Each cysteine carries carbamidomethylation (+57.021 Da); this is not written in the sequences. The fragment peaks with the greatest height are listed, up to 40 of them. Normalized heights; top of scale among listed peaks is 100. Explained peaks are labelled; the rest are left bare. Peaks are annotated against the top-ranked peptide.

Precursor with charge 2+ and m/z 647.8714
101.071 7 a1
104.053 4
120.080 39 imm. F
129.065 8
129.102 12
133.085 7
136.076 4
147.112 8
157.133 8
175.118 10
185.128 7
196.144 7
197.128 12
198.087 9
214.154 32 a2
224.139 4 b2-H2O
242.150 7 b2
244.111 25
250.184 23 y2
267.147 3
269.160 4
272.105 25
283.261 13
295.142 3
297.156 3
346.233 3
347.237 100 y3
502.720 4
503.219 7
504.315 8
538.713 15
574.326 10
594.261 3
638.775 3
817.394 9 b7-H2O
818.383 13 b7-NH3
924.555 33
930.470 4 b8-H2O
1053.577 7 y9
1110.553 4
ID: QIFGQNFIPPK[Label:13C(6)], probability 25%

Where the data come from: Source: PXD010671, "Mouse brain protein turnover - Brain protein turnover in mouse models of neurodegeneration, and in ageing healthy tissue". The biological material was derived from Mus musculus. The sample: medium: heavy lysine (13C6-lysine) diet. The enzyme used for digestion was trypsin. Acquisition: HCD on Q Exactive.